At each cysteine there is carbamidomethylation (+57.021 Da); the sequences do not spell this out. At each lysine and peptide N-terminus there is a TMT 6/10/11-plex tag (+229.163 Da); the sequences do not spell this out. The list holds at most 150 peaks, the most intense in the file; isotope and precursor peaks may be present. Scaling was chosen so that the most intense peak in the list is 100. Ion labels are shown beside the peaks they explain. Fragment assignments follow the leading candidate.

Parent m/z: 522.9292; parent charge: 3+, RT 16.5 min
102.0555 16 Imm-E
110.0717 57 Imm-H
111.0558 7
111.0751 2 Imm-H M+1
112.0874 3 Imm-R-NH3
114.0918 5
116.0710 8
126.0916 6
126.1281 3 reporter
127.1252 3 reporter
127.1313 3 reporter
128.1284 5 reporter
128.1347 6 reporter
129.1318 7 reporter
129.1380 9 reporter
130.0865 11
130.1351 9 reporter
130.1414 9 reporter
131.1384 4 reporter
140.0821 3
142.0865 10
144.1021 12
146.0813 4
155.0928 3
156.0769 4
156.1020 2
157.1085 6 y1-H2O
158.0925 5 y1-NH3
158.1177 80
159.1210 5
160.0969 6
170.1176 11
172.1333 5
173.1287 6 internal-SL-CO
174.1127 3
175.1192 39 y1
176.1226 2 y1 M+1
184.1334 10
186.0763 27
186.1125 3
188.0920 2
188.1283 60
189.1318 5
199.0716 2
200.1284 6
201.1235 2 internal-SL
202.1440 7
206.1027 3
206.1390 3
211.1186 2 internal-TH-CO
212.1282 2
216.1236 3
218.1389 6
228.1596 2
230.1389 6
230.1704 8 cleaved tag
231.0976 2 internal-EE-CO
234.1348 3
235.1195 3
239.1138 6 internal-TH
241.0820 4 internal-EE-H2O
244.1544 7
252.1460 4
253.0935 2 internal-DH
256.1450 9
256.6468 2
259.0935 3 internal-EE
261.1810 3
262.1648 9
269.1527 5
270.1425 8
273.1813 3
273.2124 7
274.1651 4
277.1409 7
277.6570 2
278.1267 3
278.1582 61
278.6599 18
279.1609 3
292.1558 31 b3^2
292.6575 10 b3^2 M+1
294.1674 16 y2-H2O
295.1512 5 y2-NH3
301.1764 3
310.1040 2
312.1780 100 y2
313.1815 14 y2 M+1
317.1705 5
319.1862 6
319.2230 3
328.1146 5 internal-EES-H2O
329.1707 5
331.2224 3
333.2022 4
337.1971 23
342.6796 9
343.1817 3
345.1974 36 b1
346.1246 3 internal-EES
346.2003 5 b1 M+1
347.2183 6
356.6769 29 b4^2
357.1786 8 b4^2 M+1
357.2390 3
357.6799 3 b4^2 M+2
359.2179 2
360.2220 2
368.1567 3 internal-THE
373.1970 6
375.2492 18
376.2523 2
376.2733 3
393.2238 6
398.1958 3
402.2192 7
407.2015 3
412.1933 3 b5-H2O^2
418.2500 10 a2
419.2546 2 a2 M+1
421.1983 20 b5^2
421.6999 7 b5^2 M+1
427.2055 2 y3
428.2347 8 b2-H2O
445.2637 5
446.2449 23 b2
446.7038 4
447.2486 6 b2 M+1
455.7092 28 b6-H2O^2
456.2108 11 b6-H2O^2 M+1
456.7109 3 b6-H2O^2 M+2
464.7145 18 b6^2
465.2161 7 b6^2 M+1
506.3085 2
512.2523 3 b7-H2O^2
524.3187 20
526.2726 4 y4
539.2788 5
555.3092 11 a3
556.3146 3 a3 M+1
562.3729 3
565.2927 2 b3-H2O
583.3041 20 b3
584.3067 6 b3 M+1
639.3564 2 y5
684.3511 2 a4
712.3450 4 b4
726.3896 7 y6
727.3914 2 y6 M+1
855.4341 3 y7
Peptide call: DTHEESLVDHR [0.99]
Chemical formula: C62[13C]4H104N19[15N]O24
Theoretical neutral mass: 1565.7637 Da
Cleavages seen: 10 of 10
Organism: Mus musculus
Observed mass: 1565.766 Da

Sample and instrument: Sample origin: Mus musculus. Experimental condition: strain: C57BL/6 background; material: tibialis anterior muscle; health: mixed: healthy and Duchenne muscular dystrophy models; time: 80 weeks of age; multiplexed genotypes: wild type, mdx, mdx52 (3 mice each); fraction: IEF fraction 58. The peptides result from digestion with trypsin. Note that the data were acquired on Q Exactive with HCD fragmentation.